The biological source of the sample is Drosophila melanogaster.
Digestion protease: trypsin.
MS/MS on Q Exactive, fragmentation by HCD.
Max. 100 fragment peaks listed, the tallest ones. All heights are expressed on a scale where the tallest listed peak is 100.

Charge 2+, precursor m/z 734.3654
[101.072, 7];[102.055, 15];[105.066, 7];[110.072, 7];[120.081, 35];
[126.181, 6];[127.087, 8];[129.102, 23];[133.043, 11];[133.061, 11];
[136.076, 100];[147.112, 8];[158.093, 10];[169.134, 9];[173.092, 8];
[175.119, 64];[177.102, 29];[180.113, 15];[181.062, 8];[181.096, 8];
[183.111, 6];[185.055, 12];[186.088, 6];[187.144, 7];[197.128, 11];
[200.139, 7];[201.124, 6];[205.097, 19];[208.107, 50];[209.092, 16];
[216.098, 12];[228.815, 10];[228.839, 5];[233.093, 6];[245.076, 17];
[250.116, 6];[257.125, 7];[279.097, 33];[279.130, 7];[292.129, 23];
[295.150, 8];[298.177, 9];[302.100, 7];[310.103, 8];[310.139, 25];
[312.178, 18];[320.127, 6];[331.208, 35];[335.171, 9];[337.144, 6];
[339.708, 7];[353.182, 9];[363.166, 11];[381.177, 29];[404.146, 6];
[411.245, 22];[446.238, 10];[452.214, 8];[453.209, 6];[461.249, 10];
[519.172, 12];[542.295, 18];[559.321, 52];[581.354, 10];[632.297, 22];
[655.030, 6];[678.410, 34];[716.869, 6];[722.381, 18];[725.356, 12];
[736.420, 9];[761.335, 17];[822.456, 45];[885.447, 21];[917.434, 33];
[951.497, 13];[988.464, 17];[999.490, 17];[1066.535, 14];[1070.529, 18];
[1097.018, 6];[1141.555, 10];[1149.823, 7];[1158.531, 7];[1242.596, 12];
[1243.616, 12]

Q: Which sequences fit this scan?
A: QPTAANYYPVTSR
Match confidence: 99%
Alternative assignments: none

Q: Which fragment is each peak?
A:
101.07,a1
136.08,imm. Y
158.09,y1-NH3
175.12,y1
208.11,b2-H2O
209.09,b2-NH3
257.13,AAN internal
298.18,PVT internal
310.14,b3-NH3
353.18,y6-NH3++
381.18,b4-NH3
452.21,b5-NH3
542.30,y5-NH3
559.32,y5
722.38,y6
725.36,precursor-H2O++
885.45,y7
988.46,b9-H2O
999.49,y8
1070.53,y9
1141.56,y10
1242.60,y11
Apparently also in the isolation window: GFDC(+57.02)AGVEGEDVGR, 2+, precursor 734.31. Ions: b2 205.10, y3 331.21, y4 446.24, y6 632.30, y9 917.43